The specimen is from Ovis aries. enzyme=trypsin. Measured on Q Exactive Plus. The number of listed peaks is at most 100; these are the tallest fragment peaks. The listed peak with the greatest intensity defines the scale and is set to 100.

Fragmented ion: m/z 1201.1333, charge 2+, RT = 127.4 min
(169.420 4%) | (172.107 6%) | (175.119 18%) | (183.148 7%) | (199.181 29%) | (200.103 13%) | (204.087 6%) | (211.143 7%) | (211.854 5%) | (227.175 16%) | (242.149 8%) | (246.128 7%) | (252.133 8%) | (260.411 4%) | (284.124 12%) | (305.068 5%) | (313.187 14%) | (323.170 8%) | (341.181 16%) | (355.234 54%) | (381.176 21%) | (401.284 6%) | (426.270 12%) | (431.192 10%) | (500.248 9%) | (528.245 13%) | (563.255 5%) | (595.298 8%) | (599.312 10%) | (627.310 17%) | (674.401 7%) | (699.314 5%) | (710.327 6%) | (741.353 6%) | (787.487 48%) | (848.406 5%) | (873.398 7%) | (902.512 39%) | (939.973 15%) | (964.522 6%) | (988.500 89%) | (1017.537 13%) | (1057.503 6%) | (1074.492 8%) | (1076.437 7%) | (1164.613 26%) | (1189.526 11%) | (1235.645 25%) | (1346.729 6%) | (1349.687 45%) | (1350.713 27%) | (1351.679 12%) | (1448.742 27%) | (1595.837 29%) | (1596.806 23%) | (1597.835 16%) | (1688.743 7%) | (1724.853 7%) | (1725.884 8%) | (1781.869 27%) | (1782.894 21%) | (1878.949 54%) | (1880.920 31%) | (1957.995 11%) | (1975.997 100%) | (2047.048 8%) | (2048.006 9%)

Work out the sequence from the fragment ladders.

For the precursor at m/z 1201.1333 in charge state 2+, the neutral mass is 2400.252 Da.

y ions in order from the C-terminus, measured from water plus a proton (19.018):
y1 175.119: +156.101 = R
y3 401.284: +226.165 = maybe L/I + L/I
y5 674.401: +273.117 = a gap (could be C(+57.02) + L/I, or S + W, in either order)
y6 787.487: +113.086 = L/I
y7 902.512: +115.025 = D
y8 1017.537: +115.025 = D
y9 1164.613: +147.076 = F
y10 1235.645: +71.032 = A
y11 1349.687: +114.042 = N
y12 1448.742: +99.055 = V
y14 1724.853: +276.111 = a gap (could be E + F, in either order)
y? 1975.997: +251.144 = unidentified residues
Subtract the last y ion from the whole peptide (MH+): 425.26 = unidentified residues

Reading the b ions from the N-terminus, with a proton (1.007) as the start:
b2 227.175: +226.168 = maybe L/I + L/I
b3 355.234: +128.059 = Q
b4 426.270: +71.036 = A

The steps fix [gap 226.168]QA[gap 251.144][gap 276.111]VNAFDDL[gap 273.117][gap 226.165]R, where a mass stands for residues that they leave open. Leu and Ile weigh the same, so both are written L.

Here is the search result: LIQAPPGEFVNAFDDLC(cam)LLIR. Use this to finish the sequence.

- LI: calculated 226.168, observed 226.168
- PPG: calculated 251.127, observed 251.144
- EF: calculated 276.111, observed 276.111
- C(cam)L: calculated 273.115, observed 273.117
- LI: calculated 226.168, observed 226.165
The peptide's calculated mass is 2400.251 Da.

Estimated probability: 99%
Peak labels: 172.107 int QA-CO, 175.119 y1, 199.181 a2, 200.103 int QA, 227.175 b2, 242.149 int IQ, 252.133 int PPG, 284.124 int PGE, 313.187 int IQA, 323.170 int APPG, 355.234 b3, 381.176 int PPGE, 401.284 y3, 426.270 b4, 431.192 int PGEF, 528.245 int PPGEF, 627.310 int PPGEFV, 674.401 y5, 787.487 y6, 902.512 y7, 939.973 y16²⁺, 988.500 y17²⁺, 1017.537 y8, 1164.613 y9, 1235.645 y10, 1349.687 y11, 1448.742 y12, 1595.837 y13, 1724.853 y14, 1878.949 y16, 1957.995 y17-H2O, 1975.997 y17